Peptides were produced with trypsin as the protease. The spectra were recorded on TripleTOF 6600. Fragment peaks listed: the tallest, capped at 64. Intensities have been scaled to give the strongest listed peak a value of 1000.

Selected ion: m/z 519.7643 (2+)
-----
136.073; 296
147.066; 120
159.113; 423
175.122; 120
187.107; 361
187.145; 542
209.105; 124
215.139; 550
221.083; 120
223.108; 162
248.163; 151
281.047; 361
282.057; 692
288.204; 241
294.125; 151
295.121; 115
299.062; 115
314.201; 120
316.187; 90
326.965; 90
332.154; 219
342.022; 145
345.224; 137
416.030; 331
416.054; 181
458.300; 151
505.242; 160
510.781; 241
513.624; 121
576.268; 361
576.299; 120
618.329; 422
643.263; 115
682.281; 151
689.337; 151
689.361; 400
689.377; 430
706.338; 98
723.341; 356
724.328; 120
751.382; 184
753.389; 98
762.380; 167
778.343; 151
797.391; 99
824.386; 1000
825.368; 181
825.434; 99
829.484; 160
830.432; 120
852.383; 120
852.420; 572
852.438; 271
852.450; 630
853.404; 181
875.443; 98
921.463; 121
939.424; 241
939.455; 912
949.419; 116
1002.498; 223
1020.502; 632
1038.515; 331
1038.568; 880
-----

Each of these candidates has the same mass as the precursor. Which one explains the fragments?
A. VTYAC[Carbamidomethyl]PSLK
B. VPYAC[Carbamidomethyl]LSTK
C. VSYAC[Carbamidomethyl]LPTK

Best fit: C
Count of matched b and y ions: 1 for A, 2 for B and 8 for C.

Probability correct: 0.99
Annotated peaks: {"imm Y": 136.073, "a2": 159.113, "b2": 187.107, "y2": 248.163, "b3-H2O": 332.154, "y3": 345.224, "y4": 458.300, "y5": 618.329, "y6": 689.361, "y7": 852.420, "y8-H2O": 921.463, "y8": 939.455, "prec": 1038.515}